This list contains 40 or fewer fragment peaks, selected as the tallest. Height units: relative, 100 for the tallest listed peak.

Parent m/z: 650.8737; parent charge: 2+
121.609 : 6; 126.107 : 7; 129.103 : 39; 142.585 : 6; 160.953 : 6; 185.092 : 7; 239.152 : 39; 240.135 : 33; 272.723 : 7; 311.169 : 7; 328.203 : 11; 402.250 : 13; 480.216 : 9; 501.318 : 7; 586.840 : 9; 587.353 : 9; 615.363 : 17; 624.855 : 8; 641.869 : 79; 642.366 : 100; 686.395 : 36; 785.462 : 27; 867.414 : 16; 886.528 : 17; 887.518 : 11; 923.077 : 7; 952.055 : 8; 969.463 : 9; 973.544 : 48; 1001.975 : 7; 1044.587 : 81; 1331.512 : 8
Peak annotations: 402.250 = y3, 501.318 = y4, 615.363 = y5, 785.462 = y7, 886.528 = y8, 973.544 = y9, 1044.587 = y10, 586.840 = y11++, 328.203 = b3, 686.395 = b7, 239.152 = b2-H2O, 240.135 = b2-NH3, 311.169 = b3-NH3, 641.869 = p-H2O++, 642.366 = p-NH3++
Best hit: QKASTVANVVQR [99%]
Modified residues: none
Protein: ATP synthase subunit alpha (atpA, A0A1M6HP06)
Order taken from the database: V6-A7, V10-R12

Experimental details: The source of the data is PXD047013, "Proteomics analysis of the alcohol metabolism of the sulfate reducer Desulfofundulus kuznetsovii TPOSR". The sample material stems from Desulfofundulus sp. TPOSR. The digest was prepared with trypsin. The measurements used Orbitrap Exploris 480 as the mass spectrometer and HCD for fragmentation.